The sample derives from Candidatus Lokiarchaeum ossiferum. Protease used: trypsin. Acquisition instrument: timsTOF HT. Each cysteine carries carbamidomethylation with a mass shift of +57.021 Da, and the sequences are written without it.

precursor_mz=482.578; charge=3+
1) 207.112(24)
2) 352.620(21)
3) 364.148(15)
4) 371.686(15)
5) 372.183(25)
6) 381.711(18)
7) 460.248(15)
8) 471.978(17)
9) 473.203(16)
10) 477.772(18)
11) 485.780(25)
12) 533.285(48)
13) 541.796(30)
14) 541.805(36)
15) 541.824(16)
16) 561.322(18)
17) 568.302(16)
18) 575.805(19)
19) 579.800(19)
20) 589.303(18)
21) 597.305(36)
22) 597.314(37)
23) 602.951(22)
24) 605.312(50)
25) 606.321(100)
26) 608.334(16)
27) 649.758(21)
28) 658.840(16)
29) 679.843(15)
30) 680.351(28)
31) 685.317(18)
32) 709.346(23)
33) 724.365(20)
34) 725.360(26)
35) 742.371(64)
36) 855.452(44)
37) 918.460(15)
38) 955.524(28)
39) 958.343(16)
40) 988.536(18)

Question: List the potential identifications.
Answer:
- SFEQVLHDTIEK (0.99)

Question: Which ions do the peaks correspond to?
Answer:
605.31 → y5+
742.37 → y6+
371.69 → y6++
855.45 → y7+
477.77 → y8++
541.80 → y9++
606.32 → y10++
679.84 → y11++
364.15 → b3+
724.37 → y6-H2O+
725.36 → y6-NH3+
533.29 → y9-NH3++
597.31 → y10-H2O++
207.11 → a2+